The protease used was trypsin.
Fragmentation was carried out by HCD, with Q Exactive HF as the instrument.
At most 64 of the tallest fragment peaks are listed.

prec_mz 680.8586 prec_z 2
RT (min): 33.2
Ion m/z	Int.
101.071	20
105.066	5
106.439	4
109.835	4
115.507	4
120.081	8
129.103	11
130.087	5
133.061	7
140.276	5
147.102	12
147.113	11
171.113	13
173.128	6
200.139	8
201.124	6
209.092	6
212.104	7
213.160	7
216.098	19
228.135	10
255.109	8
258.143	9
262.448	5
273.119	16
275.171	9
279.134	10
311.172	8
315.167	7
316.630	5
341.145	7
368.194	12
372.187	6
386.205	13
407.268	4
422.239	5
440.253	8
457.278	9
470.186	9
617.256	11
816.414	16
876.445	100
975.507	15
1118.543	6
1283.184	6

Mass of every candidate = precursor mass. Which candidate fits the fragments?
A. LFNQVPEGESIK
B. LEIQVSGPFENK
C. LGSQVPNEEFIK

C, LGSQVPNEEFIK.

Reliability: 99%
Marked peaks: 147.113 is y1 | 407.268 is y3 | 876.445 is y7 | 975.507 is y8 | 171.113 is b2 | 258.143 is b3 | 386.205 is b4 | 129.103 is y1-H2O | 130.087 is y1-NH3 | 368.194 is b4-H2O | 255.109 is internal GSQ-H2O | 273.119 is internal GSQ | 311.172 is internal VPN | 315.167 is internal SQV | 341.145 is internal PNE | 372.187 is internal GSQV | 470.186 is internal PNEE | 617.256 is internal PNEEF | 101.071 is immonium Q | 120.081 is immonium F